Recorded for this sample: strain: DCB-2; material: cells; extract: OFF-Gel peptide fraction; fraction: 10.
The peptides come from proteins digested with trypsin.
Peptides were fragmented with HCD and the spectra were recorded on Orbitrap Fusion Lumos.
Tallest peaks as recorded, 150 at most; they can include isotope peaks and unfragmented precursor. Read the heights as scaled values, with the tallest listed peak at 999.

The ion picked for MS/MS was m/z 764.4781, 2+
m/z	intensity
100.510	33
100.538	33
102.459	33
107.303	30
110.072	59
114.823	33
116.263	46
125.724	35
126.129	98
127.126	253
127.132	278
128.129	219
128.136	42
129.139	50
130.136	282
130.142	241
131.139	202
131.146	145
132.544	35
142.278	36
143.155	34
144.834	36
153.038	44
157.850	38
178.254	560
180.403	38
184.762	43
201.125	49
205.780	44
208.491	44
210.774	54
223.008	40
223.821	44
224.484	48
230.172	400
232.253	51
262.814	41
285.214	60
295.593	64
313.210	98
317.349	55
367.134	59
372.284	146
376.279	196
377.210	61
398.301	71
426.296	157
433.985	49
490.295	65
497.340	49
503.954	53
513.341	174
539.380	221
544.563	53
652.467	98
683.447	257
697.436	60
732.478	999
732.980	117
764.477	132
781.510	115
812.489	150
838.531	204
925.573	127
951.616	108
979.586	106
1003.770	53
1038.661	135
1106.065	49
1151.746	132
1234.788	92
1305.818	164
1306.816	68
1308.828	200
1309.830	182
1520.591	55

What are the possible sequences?
(tmt)-M(ox)ILLEGLHK(tmt) [99%]

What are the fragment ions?
  376.279 y1
  513.341 y2
  683.447 y4
  812.489 y5
  925.573 y6
  1038.661 y7
  1151.746 y8
  377.210 b1
  490.295 b2
  426.296 b2-CH4SO
  539.380 b3-CH4SO
  652.467 b4-CH4SO
  781.510 b5-CH4SO
  838.531 b6-CH4SO
  951.616 b7-CH4SO
  732.478 precursor-CH4SO++
  764.477 precursor++
  110.072 imm(H)
  230.172 intact tag
  126.129 tag reporter
  127.126 tag reporter
  127.132 tag reporter
  128.129 tag reporter
  128.136 tag reporter
  129.139 tag reporter
  130.136 tag reporter
  130.142 tag reporter
  131.139 tag reporter
  131.146 tag reporter
  732.980 precursor-CH4SO++ M+1

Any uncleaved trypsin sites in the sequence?
None present.

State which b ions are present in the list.
b1 and b2.

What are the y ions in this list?
y1, y2, y4, y5, y6, y7 and y8.